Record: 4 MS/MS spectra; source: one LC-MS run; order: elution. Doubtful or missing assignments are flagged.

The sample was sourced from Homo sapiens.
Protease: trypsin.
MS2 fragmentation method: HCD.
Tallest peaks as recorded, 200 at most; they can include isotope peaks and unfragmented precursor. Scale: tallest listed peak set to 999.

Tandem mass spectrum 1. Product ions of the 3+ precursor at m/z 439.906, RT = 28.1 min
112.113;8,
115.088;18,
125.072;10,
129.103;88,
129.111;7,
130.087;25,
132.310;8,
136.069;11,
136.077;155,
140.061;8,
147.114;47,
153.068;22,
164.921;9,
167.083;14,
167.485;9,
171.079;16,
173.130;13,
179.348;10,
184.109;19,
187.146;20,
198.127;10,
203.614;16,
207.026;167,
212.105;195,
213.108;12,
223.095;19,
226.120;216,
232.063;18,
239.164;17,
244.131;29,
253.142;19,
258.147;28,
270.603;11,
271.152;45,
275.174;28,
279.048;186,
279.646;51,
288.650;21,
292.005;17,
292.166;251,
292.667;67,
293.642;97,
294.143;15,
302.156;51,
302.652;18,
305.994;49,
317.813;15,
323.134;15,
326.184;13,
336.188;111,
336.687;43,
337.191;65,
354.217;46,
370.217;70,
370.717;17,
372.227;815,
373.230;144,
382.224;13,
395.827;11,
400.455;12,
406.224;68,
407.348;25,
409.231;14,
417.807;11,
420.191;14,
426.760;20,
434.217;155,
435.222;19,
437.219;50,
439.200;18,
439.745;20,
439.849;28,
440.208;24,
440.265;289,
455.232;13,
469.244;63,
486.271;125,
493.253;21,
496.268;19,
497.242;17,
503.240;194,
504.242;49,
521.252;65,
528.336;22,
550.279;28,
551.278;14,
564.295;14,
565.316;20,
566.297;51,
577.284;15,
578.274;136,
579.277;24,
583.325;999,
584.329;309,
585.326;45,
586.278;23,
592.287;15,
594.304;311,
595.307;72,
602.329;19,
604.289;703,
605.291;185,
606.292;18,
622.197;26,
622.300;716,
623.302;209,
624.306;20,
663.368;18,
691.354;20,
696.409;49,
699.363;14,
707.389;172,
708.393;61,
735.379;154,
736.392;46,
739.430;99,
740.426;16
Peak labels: y1 +K 147.114, y2 +Q 275.174, y3 +P 372.227, y4 +N 486.271, y5 +P 583.325, y5^2 292.166, y6 +L 696.409, b3 +RGG 271.152, b4 +Y 434.217, b5 +S 521.252, b6 +T 622.300, b7 +L 735.379, y1-H2O 129.103, y1-NH3 130.087, y2-NH3 258.147, y3-H2O 354.217, y4-NH3 469.244, y5-NH3 566.297, b3-H2O 253.142, b5-H2O 503.240, b6-H2O 604.289, a4 406.224, a5 493.253, a6 594.304, a7 707.389, int. PN-CO 184.109, int. PQ-CO 198.127, int. PN 212.105, int. PQ 226.120, int. PNPQ 437.219, imm Y 136.077, int. PN 13C 213.108, y5^2 13C 292.667, y3 13C 373.230, b4 13C 435.222, b5-H2O 13C 504.242, y5 13C 584.329, a6 13C 595.307, b6-H2O 13C 605.291, b6-H2O 13C2 606.292, b6 13C 623.302, b6 13C2 624.306, a7 13C 708.393
Peptide call: RGGYSTLPNPQK
Match confidence: high, 99%
Other contenders: -
Chemical formula: C57H92N18O18
Theoretical neutral mass: 1316.6837 Da
Matched intensity: 74%
Protein: Cas scaffolding protein family member 4 (CASS4, Q9NQ75)

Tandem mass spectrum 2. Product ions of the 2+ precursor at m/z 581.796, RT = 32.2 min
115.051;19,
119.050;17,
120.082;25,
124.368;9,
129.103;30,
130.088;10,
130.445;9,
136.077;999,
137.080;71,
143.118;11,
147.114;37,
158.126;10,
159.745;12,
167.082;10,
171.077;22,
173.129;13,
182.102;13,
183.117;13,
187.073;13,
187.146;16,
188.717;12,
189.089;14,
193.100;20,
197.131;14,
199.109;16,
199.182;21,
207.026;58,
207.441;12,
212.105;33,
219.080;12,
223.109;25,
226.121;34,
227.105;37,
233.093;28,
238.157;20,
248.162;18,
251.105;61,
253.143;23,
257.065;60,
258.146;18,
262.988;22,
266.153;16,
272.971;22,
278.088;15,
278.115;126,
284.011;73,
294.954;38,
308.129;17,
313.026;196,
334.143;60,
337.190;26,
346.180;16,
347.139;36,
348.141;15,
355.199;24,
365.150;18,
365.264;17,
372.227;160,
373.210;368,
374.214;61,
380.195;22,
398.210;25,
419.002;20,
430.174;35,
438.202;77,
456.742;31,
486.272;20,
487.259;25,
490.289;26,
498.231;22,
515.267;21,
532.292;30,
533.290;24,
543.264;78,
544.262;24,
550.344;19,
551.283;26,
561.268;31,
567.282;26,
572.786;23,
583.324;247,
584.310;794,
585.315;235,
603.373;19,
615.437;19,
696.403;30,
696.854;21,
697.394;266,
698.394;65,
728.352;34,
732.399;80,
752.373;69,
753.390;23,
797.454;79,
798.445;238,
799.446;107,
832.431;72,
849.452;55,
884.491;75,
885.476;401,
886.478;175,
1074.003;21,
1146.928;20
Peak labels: y1 +K 147.114, y3 +PQ[+0.9840] 373.210, y4 +N 487.259, y5 +P 584.310, y6 +L 697.394, y7 +T 798.445, y8 +S 885.476, b2 +GG 115.051, b3 +Y 278.115, b4 +S 365.150, y1-H2O 129.103, y1-NH3 130.088, y2-H2O 258.146, y3-H2O 355.199, y5-NH3 567.282, b4-H2O 347.139, b6-H2O 561.268, p-H2O^2 572.786, int. ST-H2O 171.077, int. ST 189.089, int. PQ[+0.9840]-CO 199.109, int. PN 212.105, int. YS-CO 223.109, int. PQ[+0.9840] 227.105, int. YS-H2O 233.093, int. YS 251.105, int. GYS 308.129, int. PNPQ[+0.9840] 438.202, imm Y 136.077, imm Y 13C 137.080, b4-H2O 13C 348.141, y3 13C 374.214, y5 13C 585.315, y6 13C 698.394, y7 13C 799.446, y8 13C 886.478
Peptide call: GGYSTLPNPQ[+0.9840]K
Match confidence: low, 60%
Other contenders: GGYSTLPN[+0.9840]PQK [low, 40%]
The site of the modification is ambiguous.
Protein: Cas scaffolding protein family member 4 (CASS4, Q9NQ75)

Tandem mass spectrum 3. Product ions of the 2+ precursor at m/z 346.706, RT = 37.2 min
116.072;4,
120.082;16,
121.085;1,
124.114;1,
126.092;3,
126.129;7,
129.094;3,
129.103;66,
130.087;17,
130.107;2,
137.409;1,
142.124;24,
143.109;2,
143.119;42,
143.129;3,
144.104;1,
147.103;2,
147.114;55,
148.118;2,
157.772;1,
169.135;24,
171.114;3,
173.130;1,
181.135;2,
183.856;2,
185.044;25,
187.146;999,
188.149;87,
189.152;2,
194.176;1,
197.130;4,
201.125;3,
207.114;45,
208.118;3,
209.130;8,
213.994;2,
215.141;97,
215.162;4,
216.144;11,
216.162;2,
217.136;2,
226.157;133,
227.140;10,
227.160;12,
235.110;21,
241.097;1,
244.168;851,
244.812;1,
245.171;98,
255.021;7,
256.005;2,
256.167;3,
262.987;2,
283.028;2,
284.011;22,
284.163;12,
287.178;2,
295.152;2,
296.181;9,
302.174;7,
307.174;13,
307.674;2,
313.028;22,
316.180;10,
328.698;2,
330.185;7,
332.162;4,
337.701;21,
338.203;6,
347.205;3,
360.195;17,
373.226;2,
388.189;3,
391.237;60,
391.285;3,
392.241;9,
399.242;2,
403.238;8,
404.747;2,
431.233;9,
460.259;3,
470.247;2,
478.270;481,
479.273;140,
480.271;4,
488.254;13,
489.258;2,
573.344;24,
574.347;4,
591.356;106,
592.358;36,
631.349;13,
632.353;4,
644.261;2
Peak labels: y1 +K 147.114, y2 +P 244.168, y3 +F 391.237, y4 +S 478.270, y5 +L 591.356, y5^2 296.181, b2 +TL 215.141, b3 +S 302.174, y1-H2O 129.103, y1-NH3 130.087, y2-H2O 226.157, y2-NH3 227.140, y3-H2O 373.226, y4-H2O 460.259, y5-H2O 573.344, y5-H2O^2 287.178, b2-H2O 197.130, b3-H2O 284.163, b4-H2O 431.233, a2 187.146, p-H2O^2 337.701, int. LS-CO 173.130, int. LS 201.125, int. SF-CO 207.114, int. SF 235.110, int. SFP 332.162, imm F 120.082, imm F 13C 121.085, y1-H2O 13C 130.107, y1 13C 148.118, a2 13C 188.149, a2 13C2 189.152, int. SF-CO 13C 208.118, b2 13C 216.144, y2-H2O 13C 227.160, y2 13C 245.171, p-H2O^2 13C 338.203, y3 13C 392.241, y4 13C 479.273, y5-H2O 13C 574.347, y5 13C 592.358
Peptide call: TLSFPK
Match confidence: high, 98%
Other contenders: -
Chemical formula: C33H53N7O9
Theoretical neutral mass: 691.3905 Da
Matched intensity: 91%

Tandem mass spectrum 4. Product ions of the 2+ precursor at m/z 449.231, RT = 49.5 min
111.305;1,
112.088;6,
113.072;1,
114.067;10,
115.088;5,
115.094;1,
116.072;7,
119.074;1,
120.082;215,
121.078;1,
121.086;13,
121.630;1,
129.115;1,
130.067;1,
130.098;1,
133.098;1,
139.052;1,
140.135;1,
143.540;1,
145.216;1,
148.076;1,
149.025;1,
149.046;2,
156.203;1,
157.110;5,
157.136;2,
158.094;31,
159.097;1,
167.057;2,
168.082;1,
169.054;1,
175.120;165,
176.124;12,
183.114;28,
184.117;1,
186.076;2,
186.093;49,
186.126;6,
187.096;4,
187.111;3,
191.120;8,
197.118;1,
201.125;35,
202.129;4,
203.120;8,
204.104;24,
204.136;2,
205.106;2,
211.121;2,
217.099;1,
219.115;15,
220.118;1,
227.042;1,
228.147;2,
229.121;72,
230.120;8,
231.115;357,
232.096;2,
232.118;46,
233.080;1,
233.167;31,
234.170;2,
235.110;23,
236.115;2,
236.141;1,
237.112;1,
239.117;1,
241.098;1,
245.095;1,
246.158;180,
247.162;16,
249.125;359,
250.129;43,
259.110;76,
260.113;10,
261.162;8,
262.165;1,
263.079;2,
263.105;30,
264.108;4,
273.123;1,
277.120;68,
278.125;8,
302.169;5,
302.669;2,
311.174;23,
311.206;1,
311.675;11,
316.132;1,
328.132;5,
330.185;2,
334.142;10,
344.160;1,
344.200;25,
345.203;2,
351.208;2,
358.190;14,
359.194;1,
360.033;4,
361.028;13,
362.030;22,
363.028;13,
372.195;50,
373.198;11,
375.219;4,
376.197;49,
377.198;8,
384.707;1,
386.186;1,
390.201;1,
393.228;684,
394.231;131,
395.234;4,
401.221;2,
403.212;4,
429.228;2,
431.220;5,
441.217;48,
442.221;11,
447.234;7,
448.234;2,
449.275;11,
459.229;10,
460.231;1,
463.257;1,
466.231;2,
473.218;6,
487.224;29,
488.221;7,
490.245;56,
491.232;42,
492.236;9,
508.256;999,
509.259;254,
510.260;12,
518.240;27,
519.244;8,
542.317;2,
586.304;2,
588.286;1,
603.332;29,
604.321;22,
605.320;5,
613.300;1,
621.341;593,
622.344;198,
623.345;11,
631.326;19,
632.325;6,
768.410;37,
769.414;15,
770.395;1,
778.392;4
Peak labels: y1 +R 175.120, y2 +A 246.158, y3 +F 393.228, y4 +D 508.256, y5 +L 621.341, y5^2 311.174, y6 +F 768.410, y6^2 384.707, b2 +EF 277.120, y1-H2O 157.110, y1-NH3 158.094, y2-H2O 228.147, y3-H2O 375.219, y3-NH3 376.197, y4-H2O 490.245, y4-NH3 491.232, y5-H2O 603.332, y5-H2O^2 302.169, b2-H2O 259.110, b3-H2O 372.195, b4-H2O 487.224, a2 249.125, int. FA-CO 191.120, int. LD-CO 201.125, int. FA 219.115, int. LD 229.121, int. FL-CO 233.167, int. DF-CO 235.110, int. FL 261.162, int. DF 263.105, int. DFA 334.142, imm R-NH3 112.088, imm F 120.082, imm R 129.115, imm F 13C 121.086, y1-NH3 13C 159.097, y1 13C 176.124, int. LD-CO 13C 202.129, int. FA 13C 220.118, int. FL-CO 13C 234.170, int. DF-CO 13C 236.115, y2 13C 247.162, a2 13C 250.129, b2-H2O 13C 260.113, int. FL 13C 262.165, int. DF 13C 264.108, b2 13C 278.125, y5-H2O^2 13C 302.669, y5^2 13C 311.675, b3-H2O 13C 373.198, y3-NH3 13C 377.198, y3 13C 394.231, y3 13C2 395.234, y4-NH3 13C 492.236, y4 13C 509.259, y4 13C2 510.260, y5 13C 622.344, y5 13C2 623.345, y6 13C 769.414
Peptide call: EFLDFAR
Match confidence: high, 99%
Other contenders: -
Chemical formula: C42H60N10O12
Theoretical neutral mass: 896.4392 Da
Matched intensity: 84%
Protein: Cas scaffolding protein family member 4 (CASS4, Q9NQ75)